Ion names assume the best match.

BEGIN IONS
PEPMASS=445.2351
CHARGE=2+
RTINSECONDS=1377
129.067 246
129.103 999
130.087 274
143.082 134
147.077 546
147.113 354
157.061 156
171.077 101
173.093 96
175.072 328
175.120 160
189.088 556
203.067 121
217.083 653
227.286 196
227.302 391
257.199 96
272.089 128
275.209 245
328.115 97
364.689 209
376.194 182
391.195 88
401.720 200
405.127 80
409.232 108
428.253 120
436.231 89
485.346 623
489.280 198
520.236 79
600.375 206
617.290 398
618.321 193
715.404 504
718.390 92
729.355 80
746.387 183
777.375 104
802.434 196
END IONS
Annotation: 129.103 = y(1)-H2O+; 130.087 = y(1)-NH3+; 147.077 = a(2)+; 147.113 = y(1)+; 157.061 = b(2)-H2O+; 175.072 = b(2)+; 203.067 = SD internal; 257.199 = y(2)-H2O+; 272.089 = b(3)-H2O+; 275.209 = y(2)+; 328.115 = DDP internal; 401.720 = y(7)++; 405.127 = b(4)+; 436.231 = parent-H2O++; 485.346 = y(4)+; 600.375 = y(5)+; 715.404 = y(6)+; 802.434 = y(7)+
Match: SSDDPLKK - 99%
Molecular formula: C37H64N10O15 | Calculated monoisotopic mass: 888.4553 Da | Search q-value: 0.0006 | Neutral mass: 888.456 Da

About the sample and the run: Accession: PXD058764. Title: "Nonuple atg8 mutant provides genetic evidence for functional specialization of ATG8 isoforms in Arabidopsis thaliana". The sample was taken from Arabidopsis thaliana. The proteins had been digested by trypsin. Acquisition: HCD on Orbitrap Exploris 480.